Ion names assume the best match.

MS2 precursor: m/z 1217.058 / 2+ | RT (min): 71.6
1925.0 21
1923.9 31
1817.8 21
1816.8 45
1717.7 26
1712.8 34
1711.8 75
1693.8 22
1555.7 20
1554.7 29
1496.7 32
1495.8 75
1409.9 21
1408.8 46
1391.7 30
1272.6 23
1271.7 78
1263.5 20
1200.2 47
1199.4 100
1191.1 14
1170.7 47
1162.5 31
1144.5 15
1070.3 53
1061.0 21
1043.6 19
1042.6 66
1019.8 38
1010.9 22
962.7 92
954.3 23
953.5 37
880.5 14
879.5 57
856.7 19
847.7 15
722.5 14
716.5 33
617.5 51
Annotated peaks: {"617.5": "y6", "716.5": "y7", "879.5": "y8", "1042.6": "y9", "1170.7": "y10", "1271.7": "y11", "1408.8": "y12", "1495.8": "y13", "1711.8": "y15", "856.7": "y15^2+", "1923.9": "y17", "962.7": "y17^2+", "1019.8": "y18^2+", "1070.3": "y19^2+", "722.5": "b6", "1162.5": "b10", "1263.5": "b11", "1391.7": "b12", "1554.7": "b13", "1717.7": "b14", "1816.8": "b15", "1693.8": "y15-H2O", "847.7": "y15-H2O^2+", "1061.0": "y19-H2O^2+", "1144.5": "b10-H2O", "880.5": "y8 isotope", "1043.6": "y9 isotope", "1272.6": "y11 isotope", "1409.9": "y12 isotope", "1496.7": "y13 isotope", "1555.7": "b13 isotope", "1712.8": "y15 isotope", "1817.8": "b15 isotope", "1925.0": "y17 isotope"}
Candidates, best first:
  FFTNPDSESHTQYYVSNAGIR (confidence 0.99)
Mods: none | Species: Saccharomyces cerevisiae | Stretches of unproven order: P5-D6, S7-E8, S16-R21

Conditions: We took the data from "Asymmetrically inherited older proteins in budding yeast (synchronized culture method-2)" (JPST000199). Sample origin: Saccharomyces cerevisiae. The sample: run type: fraction series; material: daughter cells; time: one synchronized cell cycle from virgin G1 cells; fraction: 9. Proteins were digested with trypsin. Data acquired on LTQ Orbitrap. Fragment m/z values are accurate only to about 0.5.